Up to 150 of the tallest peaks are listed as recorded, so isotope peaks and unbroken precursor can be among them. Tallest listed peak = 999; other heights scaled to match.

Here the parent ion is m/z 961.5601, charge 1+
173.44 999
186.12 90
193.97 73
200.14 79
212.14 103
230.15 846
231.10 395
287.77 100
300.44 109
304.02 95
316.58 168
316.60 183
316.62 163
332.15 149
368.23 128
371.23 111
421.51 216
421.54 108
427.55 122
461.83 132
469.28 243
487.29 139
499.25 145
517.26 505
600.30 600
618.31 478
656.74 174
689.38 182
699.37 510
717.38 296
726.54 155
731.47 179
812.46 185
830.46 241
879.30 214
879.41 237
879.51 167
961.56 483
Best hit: TETKGTVLI
Certainty: 0.99
Modifications: none; Molecular formula: C42H76N10O15; Calculated monoisotopic mass: 960.5492 Da; Precursor mass error: +3.8 ppm; Share of listed intensity explained: 58%; Cleavages seen: 6 of 8; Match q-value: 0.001; From protein: T-complex protein 1 subunit theta (CCT8, P50990); Organism: Homo sapiens; Order not fixed by the main ion series: T1-E2, K4-G5
What each peak is:
| m/z | ion |
|---|---|
| 230.15 | int TK |
| 600.30 | b6-H2O+ |
| 699.37 | b7-H2O+ |
| 517.26 | b5+ |
| 961.56 | precursor+ |
| 618.31 | b6+ |
| 231.10 | b2+ |
| 717.38 | b7+ |
| 830.46 | b8+ |
| 812.46 | b8-H2O+ |
| 689.38 | a7+ |
| 731.47 | y7+ |
| 332.15 | b3+ |
| 499.25 | b5-H2O+ |
| 371.23 | int GTVL |
| 212.14 | int TK-H2O |
| 186.12 | int KG |

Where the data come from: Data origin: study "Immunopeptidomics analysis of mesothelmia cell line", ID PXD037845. Species of origin: Homo sapiens. Measurement was carried out with no protease digestion. Instrument | Orbitrap Fusion.